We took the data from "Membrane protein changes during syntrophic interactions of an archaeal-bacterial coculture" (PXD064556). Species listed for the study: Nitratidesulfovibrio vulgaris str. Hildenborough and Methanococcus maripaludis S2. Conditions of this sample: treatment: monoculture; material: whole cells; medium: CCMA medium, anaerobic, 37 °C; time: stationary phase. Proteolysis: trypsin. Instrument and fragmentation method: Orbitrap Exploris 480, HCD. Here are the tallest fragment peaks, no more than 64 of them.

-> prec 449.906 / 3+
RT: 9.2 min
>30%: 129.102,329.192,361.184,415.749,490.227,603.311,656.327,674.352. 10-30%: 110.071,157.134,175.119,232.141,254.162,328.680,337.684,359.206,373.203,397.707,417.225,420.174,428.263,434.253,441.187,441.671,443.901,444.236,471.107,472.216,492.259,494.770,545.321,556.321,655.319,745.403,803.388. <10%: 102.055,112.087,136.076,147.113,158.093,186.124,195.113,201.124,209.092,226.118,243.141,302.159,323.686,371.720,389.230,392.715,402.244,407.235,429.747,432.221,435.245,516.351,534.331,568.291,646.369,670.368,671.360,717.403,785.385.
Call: RPYKEALEEGR (99%)
Calculated monoisotopic mass: 1346.6943 Da
Share of listed intensity explained: 53%
Cleavages seen: 9 of 10
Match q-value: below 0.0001
Source protein: Energy-converting hydrogenase A subunit M (ehaM, Q6LX92)
Protein positions: 115-125
Precursor neutral mass: 1346.696 Da
Stretches of unproven order: R1-P2
Ions assigned: {"E immonium": 102.055, "R-NH3 immonium": 112.087, "Y immonium": 136.076, "y1-NH3+": 158.093, "y1+": 175.119, "y2+": 232.141, "b2+": 254.162, "y5++": 302.159, "b5-H2O++": 328.680, "b5++": 337.684, "y3+": 361.184, "b6++": 373.203, "a3+": 389.230, "b3+": 417.225, "b7++": 429.747, "parent-H2O+++": 443.901, "parent-H2O+++ 13C": 444.236, "y4-H2O+": 472.216, "y4+": 490.227, "b4+": 545.321, "y5+": 603.311, "parent++": 674.352, "a6+": 717.403, "b6+": 745.403, "y7-H2O+": 785.385, "y7+": 803.388}